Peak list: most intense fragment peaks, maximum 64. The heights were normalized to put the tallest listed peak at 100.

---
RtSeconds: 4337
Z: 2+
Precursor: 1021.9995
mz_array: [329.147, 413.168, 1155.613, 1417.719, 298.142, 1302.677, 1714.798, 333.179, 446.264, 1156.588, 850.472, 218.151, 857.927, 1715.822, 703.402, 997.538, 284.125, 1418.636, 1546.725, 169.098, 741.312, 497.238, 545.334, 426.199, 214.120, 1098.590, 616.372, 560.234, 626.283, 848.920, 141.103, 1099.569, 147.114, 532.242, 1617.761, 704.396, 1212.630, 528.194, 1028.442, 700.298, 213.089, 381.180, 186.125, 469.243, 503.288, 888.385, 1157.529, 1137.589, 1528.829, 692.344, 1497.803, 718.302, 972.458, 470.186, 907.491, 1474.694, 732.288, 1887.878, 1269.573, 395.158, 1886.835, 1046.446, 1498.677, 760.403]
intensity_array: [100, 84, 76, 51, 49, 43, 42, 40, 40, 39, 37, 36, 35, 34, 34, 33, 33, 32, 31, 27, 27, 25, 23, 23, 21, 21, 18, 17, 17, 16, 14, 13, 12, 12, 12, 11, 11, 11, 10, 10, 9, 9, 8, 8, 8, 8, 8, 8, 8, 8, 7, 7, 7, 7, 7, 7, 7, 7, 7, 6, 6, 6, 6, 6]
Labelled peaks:
y1 +K: 147.114
y2 +A: 218.151
y3 +D: 333.179
y4 +I: 446.264
y5 +V: 545.334
y6 +A: 616.372
y7 +S: 703.402
y8 +F: 850.472
y9 +F: 997.538
y10 +T: 1098.590
y11 +G: 1155.613
y12 +F: 1302.677
y13 +D: 1417.719
y16 2+ +PAE: 857.927
b2 +[+57.0215]-VG: 214.120
b3 +D: 329.147
b4 +P: 426.199
b5 +A: 497.238
b6 +E: 626.283
b7 +D: 741.312
b8 +F: 888.385
b10 +GT: 1046.446
b14: 1498.677
y11-H2O: 1137.589
y16-H2O 2+: 848.920
b10-H2O: 1028.442
a2: 186.125
a5: 469.243
internal PA-CO: 141.103
internal PA: 169.098
internal DP: 213.089
internal DPA: 284.125
internal PAE: 298.142
internal DPAE: 413.168
internal PAEDF: 560.234
Peptide: [+57.0215]-VGDPAEDFGTFFSAVIDAK
How sure: more likely than not, 70%
Observed mass: 2041.984 Da

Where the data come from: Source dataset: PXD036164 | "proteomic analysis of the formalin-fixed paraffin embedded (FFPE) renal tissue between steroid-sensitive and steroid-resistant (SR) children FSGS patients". The material is from Homo sapiens. Conditions of this sample: material: kidney biopsy, formalin-fixed paraffin-embedded; clinical group: focal segmental glomerulosclerosis (children). Proteins were proteolysed with trypsin. Instrument: Q Exactive HF; fragmentation: HCD.